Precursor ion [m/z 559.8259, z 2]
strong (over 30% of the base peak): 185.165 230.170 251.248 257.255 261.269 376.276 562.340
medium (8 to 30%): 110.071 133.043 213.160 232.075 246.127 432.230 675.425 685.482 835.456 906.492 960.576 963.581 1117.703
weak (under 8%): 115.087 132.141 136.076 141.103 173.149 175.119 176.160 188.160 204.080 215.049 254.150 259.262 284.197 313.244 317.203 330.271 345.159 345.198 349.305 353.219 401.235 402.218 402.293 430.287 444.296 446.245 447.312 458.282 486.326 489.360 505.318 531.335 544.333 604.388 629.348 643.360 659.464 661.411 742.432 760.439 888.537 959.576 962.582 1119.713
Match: VIAC(+57.02)IGEK(+229.16)
Posterior probability: 99%
Alternatives: none found
Modifications: carbamidomethylation on C4 and a TMT 6/10/11-plex tag on K8
Elemental formula: C46[13C]4H88N11[15N]O14S
Calculated mass: 1117.6368 Da
Precursor error: +0.4 ppm
Bond coverage: 6 of 7
Observed mass: 1117.637 Da
Order taken from the database: V1-I2
Matched peaks:
133.043 → imm. C(cam)
185.165 → a2
213.160 → b2
230.170 → whole tag
284.197 → b3
345.159 → IAC(+57.02) internal
376.276 → y1
505.318 → y2
544.333 → y3-18
562.340 → y3
675.425 → y4
835.456 → y5
906.492 → y6

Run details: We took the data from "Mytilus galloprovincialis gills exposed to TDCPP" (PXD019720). Sample organism: Mytilus galloprovincialis. The sample: run type: fraction series; material: gills; mixed conditions: control, solvent control (acetone) and TDCPP 10 µg/L at 7 and 28 days; extract: high pH reversed-phase peptide fraction; fraction: fraction 4. Protease used: trypsin. The data come from LTQ Orbitrap Elite.